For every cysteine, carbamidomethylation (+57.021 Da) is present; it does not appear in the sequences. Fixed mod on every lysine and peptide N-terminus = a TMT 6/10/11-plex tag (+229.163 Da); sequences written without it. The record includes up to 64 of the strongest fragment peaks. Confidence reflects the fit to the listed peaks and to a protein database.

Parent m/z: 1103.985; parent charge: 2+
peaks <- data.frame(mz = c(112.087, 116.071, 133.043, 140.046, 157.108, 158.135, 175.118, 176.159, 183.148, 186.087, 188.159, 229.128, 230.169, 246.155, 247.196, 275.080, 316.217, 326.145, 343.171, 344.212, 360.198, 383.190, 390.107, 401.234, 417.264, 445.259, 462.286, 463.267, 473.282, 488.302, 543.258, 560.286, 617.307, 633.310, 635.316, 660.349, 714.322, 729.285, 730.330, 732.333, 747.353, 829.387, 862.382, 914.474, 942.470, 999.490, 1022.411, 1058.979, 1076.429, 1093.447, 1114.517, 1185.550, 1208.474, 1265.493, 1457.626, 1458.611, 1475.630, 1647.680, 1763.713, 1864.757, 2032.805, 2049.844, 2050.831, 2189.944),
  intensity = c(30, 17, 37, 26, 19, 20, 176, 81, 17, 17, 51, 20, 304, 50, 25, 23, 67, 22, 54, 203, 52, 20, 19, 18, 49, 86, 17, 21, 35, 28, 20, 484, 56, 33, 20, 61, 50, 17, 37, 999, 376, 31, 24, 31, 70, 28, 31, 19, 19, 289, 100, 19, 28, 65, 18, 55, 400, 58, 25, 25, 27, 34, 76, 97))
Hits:
- NTDGDPLGDACDNCINAR: firm, 99%
Chemical formula: C83[13C]4H140N27[15N]O35S2; Backbone bonds with an ion: 17 of 17; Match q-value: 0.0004; Precursor neutral mass: 2205.955 Da; Order taken from the database: none
Interpreted peaks:
imm. R-NH3 112.09
imm. C(cam) 133.04
y1-H2O 157.11
y1 175.12
NA internal 186.09
y2-NH3 229.13
whole tag 230.17
y2 246.16
NC internal 275.08
a1 316.22
y3-NH3 343.17
b1 344.21
y3 360.20
GDPL internal 383.19
CDN internal 390.11
a2 417.26
b2 445.26
y4 473.28
b3-NH3 543.26
b3 560.29
b4 617.31
y5 633.31
b5-H2O 714.32
y6-NH3 730.33
b5 732.33
y6 747.35
b6 829.39
y7 862.38
a7 914.47
b7 942.47
b8 999.49
y8 1022.41
y9-NH3 1076.43
y9 1093.45
b9 1114.52
b10 1185.55
y10 1208.47
y11 1265.49
y13-H2O 1457.63
y13-NH3 1458.61
y13 1475.63
y15 1647.68

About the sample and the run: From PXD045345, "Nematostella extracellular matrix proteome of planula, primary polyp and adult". The sample was taken from Nematostella vectensis. Recorded for this sample: material: decellularized mesoglea (extracellular matrix). Proteins were proteolysed with trypsin. The instrument used was Q Exactive.